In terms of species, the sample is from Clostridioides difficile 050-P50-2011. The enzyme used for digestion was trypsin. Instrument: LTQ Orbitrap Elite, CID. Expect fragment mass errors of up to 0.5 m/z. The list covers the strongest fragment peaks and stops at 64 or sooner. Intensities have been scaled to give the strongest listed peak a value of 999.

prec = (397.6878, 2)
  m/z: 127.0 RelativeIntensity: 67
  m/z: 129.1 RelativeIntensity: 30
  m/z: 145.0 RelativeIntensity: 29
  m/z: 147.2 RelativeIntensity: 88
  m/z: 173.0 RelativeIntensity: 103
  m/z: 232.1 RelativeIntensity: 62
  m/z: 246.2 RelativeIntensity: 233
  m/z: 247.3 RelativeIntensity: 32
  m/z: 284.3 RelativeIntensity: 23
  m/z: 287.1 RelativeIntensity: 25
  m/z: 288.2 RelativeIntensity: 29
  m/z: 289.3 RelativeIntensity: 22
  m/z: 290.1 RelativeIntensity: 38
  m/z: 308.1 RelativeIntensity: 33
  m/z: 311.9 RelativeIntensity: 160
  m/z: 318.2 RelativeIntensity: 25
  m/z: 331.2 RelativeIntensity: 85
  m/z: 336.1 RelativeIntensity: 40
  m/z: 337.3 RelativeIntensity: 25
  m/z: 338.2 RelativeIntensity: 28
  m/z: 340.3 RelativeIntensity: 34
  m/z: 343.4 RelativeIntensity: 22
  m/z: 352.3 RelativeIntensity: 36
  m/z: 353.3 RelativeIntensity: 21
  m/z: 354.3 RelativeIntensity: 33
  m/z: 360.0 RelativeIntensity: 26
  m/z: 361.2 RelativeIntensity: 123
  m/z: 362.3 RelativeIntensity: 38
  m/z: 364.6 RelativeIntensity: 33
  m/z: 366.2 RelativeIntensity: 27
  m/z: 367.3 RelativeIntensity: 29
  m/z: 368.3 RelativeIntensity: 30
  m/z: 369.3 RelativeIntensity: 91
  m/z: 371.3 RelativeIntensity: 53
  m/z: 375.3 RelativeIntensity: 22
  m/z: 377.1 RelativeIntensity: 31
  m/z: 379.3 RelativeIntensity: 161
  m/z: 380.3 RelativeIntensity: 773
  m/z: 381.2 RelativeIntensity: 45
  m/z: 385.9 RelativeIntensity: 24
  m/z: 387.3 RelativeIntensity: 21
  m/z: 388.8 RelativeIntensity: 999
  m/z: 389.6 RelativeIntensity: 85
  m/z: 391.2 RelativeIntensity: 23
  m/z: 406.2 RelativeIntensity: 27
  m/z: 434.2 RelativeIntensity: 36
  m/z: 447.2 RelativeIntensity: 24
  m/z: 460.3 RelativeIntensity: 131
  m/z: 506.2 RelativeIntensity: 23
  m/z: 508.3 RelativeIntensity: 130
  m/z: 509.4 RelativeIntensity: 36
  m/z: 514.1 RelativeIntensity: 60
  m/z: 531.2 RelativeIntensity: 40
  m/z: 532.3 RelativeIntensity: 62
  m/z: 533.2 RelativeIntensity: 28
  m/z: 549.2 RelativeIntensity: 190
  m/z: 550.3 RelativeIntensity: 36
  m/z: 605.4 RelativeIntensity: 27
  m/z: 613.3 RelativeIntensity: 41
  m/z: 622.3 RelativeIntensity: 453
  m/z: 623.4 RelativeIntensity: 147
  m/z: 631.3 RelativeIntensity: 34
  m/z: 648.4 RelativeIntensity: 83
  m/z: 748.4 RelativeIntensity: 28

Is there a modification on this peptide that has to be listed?
No, nothing to report.

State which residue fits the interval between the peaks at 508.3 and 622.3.
That is a gap of 114.0, so it matches asparagine (N) (residue mass 114.0).

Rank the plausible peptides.
GDNFDVK
Confidence: 99%
Not ruled out: none close

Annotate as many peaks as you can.
388.8 = prec-H2O++; 622.3 = y5+; 246.2 = y2+; 549.2 = b5+; 311.9 = y5++; 623.4 = y5+ M+1; 508.3 = y4+; 361.2 = y3+; 173.0 = b2+; 369.3 = y6++; 147.2 = y1+; 648.4 = b6+; 532.3 = b5-NH3+; 531.2 = b5-H2O+; 362.3 = y3+ M+1; 509.4 = y4+ M+1; 434.2 = b4+; 550.3 = b5+ M+1; 631.3 = b6-NH3+; 129.1 = y1-H2O+; 145.0 = a2+; 533.2 = b5-NH3+ M+1; 406.2 = a4+; 287.1 = b3+